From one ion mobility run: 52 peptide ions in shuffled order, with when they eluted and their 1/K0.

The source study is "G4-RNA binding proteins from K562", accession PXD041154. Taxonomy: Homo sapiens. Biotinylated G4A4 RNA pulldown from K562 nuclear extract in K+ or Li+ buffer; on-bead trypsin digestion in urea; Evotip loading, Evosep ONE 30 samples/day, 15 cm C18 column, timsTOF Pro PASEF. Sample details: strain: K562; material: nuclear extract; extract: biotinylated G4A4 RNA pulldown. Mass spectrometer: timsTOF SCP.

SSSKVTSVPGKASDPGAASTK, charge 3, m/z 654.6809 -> 1/K0 0.864, RT 8.6 min
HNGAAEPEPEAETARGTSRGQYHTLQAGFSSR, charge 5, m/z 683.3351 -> 1/K0 0.949, RT 15.6 min
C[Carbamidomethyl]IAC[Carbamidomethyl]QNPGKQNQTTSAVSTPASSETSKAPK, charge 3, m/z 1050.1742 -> 1/K0 1.027, RT 12.6 min
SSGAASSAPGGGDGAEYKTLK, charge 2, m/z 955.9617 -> 1/K0 1.134, RT 13.5 min
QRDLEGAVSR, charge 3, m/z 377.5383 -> 1/K0 0.725, RT 10.9 min
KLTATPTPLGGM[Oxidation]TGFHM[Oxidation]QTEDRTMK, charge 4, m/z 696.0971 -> 1/K0 0.939, RT 18.8 min
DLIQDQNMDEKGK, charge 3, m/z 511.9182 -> 1/K0 0.768, RT 15.5 min
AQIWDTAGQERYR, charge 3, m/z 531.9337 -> 1/K0 0.802, RT 19.9 min
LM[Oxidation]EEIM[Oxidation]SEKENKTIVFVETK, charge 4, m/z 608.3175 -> 1/K0 0.916, RT 20.5 min
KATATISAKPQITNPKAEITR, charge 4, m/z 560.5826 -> 1/K0 0.877, RT 14.4 min
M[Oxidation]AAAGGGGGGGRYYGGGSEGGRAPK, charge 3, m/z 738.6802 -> 1/K0 0.984, RT 9.3 min
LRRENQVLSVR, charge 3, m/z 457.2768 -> 1/K0 0.808, RT 11.9 min
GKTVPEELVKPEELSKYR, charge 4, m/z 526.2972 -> 1/K0 0.824, RT 20.7 min
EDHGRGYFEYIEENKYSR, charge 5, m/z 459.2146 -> 1/K0 0.780, RT 22.1 min
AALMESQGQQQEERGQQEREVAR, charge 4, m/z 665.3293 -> 1/K0 0.880, RT 13.1 min
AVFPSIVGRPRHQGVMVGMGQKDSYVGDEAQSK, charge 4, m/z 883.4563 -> 1/K0 0.977, RT 21.9 min
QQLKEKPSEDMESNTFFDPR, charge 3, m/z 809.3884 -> 1/K0 0.938, RT 21.8 min
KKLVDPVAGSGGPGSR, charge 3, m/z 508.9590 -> 1/K0 0.747, RT 11.1 min
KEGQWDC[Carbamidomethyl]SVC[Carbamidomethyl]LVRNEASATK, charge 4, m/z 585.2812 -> 1/K0 0.844, RT 21.6 min
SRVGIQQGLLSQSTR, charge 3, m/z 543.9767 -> 1/K0 0.844, RT 18.9 min
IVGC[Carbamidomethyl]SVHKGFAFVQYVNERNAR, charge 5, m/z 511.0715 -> 1/K0 0.851, RT 23.3 min
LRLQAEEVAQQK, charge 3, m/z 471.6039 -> 1/K0 0.763, RT 15.7 min
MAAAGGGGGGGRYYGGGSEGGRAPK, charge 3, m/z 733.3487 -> 1/K0 0.991, RT 10.5 min
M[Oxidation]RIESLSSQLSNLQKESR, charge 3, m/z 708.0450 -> 1/K0 0.965, RT 23.1 min
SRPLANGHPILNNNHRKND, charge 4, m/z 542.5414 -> 1/K0 0.840, RT 7.7 min
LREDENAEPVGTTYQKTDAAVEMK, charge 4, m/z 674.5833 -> 1/K0 0.917, RT 17.6 min
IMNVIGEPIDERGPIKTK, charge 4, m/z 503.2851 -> 1/K0 0.783, RT 22.1 min
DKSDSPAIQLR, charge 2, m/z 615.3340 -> 1/K0 0.897, RT 15.9 min
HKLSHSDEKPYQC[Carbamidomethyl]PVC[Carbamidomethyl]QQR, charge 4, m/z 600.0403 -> 1/K0 0.853, RT 8.8 min
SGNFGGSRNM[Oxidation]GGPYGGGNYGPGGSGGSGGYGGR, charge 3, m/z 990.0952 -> 1/K0 0.960, RT 17.1 min
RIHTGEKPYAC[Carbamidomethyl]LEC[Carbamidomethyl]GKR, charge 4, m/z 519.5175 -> 1/K0 0.830, RT 11.0 min
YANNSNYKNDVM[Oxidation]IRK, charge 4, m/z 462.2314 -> 1/K0 0.747, RT 12.3 min
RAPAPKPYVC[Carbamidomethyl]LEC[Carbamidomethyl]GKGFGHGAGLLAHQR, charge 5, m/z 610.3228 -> 1/K0 0.925, RT 19.3 min
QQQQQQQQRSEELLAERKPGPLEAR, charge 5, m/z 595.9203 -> 1/K0 0.865, RT 16.7 min
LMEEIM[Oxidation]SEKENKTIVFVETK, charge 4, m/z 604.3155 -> 1/K0 0.908, RT 23.5 min
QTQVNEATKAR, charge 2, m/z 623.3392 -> 1/K0 0.924, RT 7.0 min
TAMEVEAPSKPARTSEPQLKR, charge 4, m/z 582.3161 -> 1/K0 0.858, RT 13.6 min
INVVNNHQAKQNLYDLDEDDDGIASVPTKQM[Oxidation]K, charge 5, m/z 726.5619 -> 1/K0 0.976, RT 21.9 min
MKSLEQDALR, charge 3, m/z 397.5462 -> 1/K0 0.747, RT 16.1 min
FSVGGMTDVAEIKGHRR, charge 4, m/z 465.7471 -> 1/K0 0.786, RT 19.5 min
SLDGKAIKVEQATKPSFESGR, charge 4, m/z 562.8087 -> 1/K0 0.885, RT 17.0 min
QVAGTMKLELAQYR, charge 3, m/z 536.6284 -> 1/K0 0.810, RT 23.8 min
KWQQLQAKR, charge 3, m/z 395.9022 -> 1/K0 0.697, RT 9.7 min
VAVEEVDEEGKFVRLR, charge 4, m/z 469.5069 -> 1/K0 0.761, RT 21.8 min
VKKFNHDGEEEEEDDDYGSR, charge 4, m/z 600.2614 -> 1/K0 0.811, RT 10.0 min
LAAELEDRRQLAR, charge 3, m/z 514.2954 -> 1/K0 0.785, RT 14.5 min
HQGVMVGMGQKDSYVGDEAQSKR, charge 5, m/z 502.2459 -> 1/K0 0.800, RT 14.9 min
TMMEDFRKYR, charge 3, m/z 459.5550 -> 1/K0 0.731, RT 19.4 min
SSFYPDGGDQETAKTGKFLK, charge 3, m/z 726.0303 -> 1/K0 0.937, RT 19.7 min
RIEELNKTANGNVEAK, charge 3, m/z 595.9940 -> 1/K0 0.871, RT 11.0 min
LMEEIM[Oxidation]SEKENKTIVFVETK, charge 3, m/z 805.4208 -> 1/K0 0.969, RT 23.5 min
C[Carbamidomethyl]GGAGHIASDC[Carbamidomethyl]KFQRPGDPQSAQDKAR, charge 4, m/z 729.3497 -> 1/K0 0.881, RT 11.8 min